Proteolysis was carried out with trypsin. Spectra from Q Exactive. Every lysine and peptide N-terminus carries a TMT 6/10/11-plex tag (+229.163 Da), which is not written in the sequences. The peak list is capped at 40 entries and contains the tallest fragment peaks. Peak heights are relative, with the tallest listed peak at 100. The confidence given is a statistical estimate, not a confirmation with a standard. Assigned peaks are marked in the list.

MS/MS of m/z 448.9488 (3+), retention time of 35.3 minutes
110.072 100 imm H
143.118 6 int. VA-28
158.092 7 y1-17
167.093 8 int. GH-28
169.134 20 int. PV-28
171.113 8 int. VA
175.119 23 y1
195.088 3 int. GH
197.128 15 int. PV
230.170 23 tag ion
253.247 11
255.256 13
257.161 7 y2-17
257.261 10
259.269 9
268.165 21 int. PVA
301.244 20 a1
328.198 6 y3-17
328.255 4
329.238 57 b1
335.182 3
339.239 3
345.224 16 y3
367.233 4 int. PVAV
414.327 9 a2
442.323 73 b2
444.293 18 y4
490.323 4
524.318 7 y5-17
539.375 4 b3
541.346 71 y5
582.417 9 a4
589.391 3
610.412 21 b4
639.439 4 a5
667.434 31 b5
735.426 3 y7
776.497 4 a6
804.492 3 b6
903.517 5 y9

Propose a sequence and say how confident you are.
VIPAGHPVAVR
Reliability: almost certain, 99%

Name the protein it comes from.
Provicilin (P02855, Pisum sativum), residues 178 to 188 (not unique: other genes encoding it, 4).

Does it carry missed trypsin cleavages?
None were missed.

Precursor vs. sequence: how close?
Computed m/z 448.9486, giving +0.4 ppm error.

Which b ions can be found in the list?
b1, b2, b3, b4, b5 and b6.